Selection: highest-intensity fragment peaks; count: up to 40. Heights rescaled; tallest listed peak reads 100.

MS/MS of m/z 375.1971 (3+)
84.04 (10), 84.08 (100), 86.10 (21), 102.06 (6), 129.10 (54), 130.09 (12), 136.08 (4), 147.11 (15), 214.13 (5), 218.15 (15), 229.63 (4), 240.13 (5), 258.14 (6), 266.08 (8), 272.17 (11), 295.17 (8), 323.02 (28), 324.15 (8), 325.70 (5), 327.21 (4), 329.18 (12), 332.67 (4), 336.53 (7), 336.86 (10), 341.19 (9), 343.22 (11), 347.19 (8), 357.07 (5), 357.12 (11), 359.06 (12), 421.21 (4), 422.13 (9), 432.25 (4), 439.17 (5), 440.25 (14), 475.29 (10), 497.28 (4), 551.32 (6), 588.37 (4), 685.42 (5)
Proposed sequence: KET(+79.97)PLKEAK (confident, 99%)
PTMs: phosphorylation on T3 | Formula: C46H83N12O18P | Calculated mass: 1122.5686 Da | Error: +0.8 ppm | Matched intensity: 67% | Bond coverage: 7 of 8 | Precursor neutral mass: 1122.569 Da | Order not fixed by the main ion series: K1-E2
Interpreted peaks:
84.04	Imm-E-H2O
84.08	Imm-K-NH3
86.10	Imm-L/I
102.06	Imm-E
129.10	y1-H2O
130.09	y1-NH3
147.11	y1
218.15	y2
229.63	y4-NH3^2
240.13	b2-H2O
258.14	b2
329.18	y3-H2O
343.22	y6^2
347.19	y3
422.13	b3-NH3
440.25	b8-H3PO4^2
475.29	y4
551.32	b5-H3PO4
588.37	y5
685.42	y6

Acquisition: The study's record names Macaca mulatta and Rattus norvegicus. The sample: material: dorsolateral prefrontal cortex; time: 25.3 years of age; age group: aged; extract: heat-stable fraction, TiO2 phosphopeptide enrichment. The protein sample was treated with trypsin for digestion. The spectra were recorded on Q Exactive.